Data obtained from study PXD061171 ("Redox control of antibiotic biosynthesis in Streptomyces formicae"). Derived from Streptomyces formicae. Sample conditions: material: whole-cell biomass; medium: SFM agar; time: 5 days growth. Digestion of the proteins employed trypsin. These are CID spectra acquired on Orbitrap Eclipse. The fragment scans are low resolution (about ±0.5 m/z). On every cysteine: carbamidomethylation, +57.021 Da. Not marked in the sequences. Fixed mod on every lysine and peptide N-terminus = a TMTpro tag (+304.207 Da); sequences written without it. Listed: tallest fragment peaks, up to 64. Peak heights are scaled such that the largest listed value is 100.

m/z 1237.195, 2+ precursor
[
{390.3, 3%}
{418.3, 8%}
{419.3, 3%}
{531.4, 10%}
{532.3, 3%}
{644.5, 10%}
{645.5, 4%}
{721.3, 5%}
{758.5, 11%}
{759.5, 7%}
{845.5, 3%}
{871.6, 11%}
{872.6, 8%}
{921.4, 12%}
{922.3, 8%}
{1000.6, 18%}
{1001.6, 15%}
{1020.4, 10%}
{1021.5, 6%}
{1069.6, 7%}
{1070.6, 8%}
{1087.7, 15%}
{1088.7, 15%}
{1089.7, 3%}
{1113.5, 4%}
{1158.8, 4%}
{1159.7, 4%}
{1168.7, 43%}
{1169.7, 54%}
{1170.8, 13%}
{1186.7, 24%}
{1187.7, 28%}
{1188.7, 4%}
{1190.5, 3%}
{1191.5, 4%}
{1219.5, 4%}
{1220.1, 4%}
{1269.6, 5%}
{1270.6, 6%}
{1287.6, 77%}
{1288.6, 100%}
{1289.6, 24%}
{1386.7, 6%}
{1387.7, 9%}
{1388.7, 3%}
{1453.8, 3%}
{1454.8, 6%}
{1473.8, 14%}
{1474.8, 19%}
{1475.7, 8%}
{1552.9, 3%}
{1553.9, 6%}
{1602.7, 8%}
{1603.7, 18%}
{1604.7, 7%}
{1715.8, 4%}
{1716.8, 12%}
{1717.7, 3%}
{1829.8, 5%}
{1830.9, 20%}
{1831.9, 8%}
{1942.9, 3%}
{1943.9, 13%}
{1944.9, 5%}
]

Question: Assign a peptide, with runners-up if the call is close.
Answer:
1. LLLNLESVPGIVSLSGSEADR - very high, 99%

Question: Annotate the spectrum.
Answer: a1 = 390.3, b1 = 418.3, b1 isotope = 419.3, b2 = 531.4, b2 isotope = 532.3, b3 = 644.5, b3 isotope = 645.5, y7 = 721.3, b4 = 758.5, b5 = 871.6, y9 = 921.4, y9 isotope = 922.3, b6 = 1000.6, y10 = 1020.4, y10 isotope = 1021.5, b7-H2O = 1069.6, b7-NH3 = 1070.6, b7 = 1087.7, a8 = 1158.8, b8-H2O = 1168.7, b8-NH3 = 1169.7, b8-NH3 isotope = 1170.8, b8 = 1186.7, y12 = 1190.5, y13-H2O = 1269.6, y13-NH3 = 1270.6, y13 = 1287.6, y14 = 1386.7, b11 = 1453.8, y15 = 1473.8, b12 = 1552.9, y16 = 1602.7, y17 = 1715.8, y18 = 1829.8, y19 = 1942.9

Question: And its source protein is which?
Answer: Bacterial transcriptional activator domain-containing protein (KY5_4695, A0A291QE28), residues 544 to 564.

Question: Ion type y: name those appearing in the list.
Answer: y7, y9, y10, y12, y13, y14, y15, y16, y17, y18 and y19.